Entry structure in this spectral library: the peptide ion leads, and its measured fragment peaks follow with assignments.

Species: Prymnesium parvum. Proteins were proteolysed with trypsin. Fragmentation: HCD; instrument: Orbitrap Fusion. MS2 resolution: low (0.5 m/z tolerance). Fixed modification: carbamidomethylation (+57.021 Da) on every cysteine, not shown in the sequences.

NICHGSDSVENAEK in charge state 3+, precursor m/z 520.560
129.14 19 = y1-H2O | 130.17 10 | 136.07 10 | 141.11 4 | 147.14 14 = y1
155.15 7 | 159.13 4 | 169.05 5 | 175.16 7 | 183.11 6
185.14 4 | 186.08 3 | 187.15 18 | 200.19 28 = a2 | 201.10 4
209.02 3 | 228.19 4 = b2 | 244.18 5 | 246.22 4 | 249.21 11
254.19 6 | 258.19 7 = y2-H2O | 263.15 3 = b4²⁺ | 272.14 4 | 275.21 5
276.20 15 = y2 | 281.14 3 | 297.09 4 | 298.17 12 | 300.13 5
315.10 4 | 322.22 9 | 347.19 8 = y3 | 370.74 100 | 373.36 4
374.28 7 | 397.12 3 | 416.07 4 | 431.27 8 | 461.28 10 = y4
502.34 16 | 546.31 5 | 557.20 4 | 572.31 7 = y5-H2O | 573.29 4
586.18 6 | 586.77 4 = y11²⁺ | 590.32 27 = y5 | 626.19 5 | 643.36 30
644.29 4 | 666.76 6 = y12²⁺ | 680.29 4 | 689.37 6 = y6 | 723.41 4 = y13²⁺
728.27 3 | 740.45 61 | 741.45 5 | 764.39 14 | 776.37 6 = y7
812.30 3 | 853.22 4 | 871.42 6 = b8 | 1035.46 7 = y10
Probability correct: 0.99